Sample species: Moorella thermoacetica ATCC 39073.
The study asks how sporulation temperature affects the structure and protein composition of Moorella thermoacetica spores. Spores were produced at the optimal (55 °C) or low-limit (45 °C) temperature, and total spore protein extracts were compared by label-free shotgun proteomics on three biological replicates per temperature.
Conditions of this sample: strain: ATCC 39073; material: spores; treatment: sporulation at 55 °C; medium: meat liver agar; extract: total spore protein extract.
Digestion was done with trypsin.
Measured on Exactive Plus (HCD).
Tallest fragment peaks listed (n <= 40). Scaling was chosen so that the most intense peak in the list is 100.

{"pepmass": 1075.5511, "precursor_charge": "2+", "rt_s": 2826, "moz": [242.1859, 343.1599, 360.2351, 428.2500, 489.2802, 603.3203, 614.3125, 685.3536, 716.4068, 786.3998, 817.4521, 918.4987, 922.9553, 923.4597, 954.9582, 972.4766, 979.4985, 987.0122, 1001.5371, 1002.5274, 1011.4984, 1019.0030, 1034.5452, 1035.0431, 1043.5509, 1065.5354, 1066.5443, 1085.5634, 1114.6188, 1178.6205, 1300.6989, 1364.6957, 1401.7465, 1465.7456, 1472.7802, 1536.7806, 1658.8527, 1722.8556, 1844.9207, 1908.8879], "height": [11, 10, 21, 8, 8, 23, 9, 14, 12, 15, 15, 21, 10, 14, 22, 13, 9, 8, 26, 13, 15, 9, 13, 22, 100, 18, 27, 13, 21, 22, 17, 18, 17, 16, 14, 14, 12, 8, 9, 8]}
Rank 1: LKGEGEATWLM[Oxidation]TTINEGRK
Conf.: 0.99
Modified residues: oxidation on M11 | Elemental formula: C92H152N26O31S | Monoisotopic mass: 2149.0838 Da | Error: +1.8 ppm | Intensity explained: 87% | Cleavages seen: 14 of 18 | Source protein: Carbon monoxide dehydrogenase/acetyl-CoA synthase subunit beta (P27989) | Species: Moorella thermoacetica | Neutral mass: 2149.088 Da | Residues whose order the peaks leave open: G3-E4, G5-E6, G17-K19
Peak assignments: 242.19 b_2; 360.24 y_3; 428.25 b_4; 489.28 y_4; 603.32 y_5; 614.31 b_6; 685.35 b_7; 716.41 y_6; 786.40 b_8; 817.45 y_7; 918.50 y_8; 922.96 y_17-64^2; 923.46 y_17-64^2+i; 954.96 y_17^2; 972.48 b_9; 987.01 y_18-64^2; 1001.54 y_9-64; 1019.00 y_18^2; 1043.55 precursor-64^2; 1065.54 y_9; 1066.54 precursor-18^2; 1085.56 b_10; 1114.62 y_10-64; 1178.62 y_10; 1300.70 y_11-64; 1364.70 y_11; 1401.75 y_12-64; 1465.75 y_12; 1472.78 y_13-64; 1536.78 y_13; 1658.85 y_15-64; 1722.86 y_15; 1844.92 y_17-64